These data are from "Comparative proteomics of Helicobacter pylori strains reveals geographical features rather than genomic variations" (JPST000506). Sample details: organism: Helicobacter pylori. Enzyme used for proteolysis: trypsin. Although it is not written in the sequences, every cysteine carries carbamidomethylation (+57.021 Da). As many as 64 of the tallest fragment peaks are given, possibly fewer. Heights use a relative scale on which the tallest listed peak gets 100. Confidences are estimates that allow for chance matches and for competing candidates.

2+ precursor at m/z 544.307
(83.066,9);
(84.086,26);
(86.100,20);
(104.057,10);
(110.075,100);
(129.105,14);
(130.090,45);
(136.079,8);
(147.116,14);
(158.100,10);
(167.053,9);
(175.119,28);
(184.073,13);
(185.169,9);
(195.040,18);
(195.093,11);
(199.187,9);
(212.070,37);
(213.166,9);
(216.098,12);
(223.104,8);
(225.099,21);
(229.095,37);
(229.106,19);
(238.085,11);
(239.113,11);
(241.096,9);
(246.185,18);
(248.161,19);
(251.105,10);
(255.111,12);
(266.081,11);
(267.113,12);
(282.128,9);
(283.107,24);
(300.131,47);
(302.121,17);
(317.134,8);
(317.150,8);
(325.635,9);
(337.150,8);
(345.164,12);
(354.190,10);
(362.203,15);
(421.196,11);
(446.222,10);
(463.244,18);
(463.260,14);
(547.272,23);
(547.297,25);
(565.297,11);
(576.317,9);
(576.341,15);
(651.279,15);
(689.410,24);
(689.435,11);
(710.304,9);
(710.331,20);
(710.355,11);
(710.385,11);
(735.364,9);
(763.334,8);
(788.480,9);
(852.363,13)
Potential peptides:
1. NNAVILTNTK: very high, 99%
Molecular formula: C46H82N14O16
Bonds covered: 8 of 9
Precursor neutral mass: 1086.599 Da
Order not shown by the fragments: none
Fragment annotation: 147.116: y1, 212.070: b2-NH3, 229.095: b2, 248.161: y2, 283.107: b3-NH3, 300.131: b3, 362.203: y3, 446.222: y4-NH3, 463.244: y4, 576.341: y5, 689.410: y6, 788.480: y7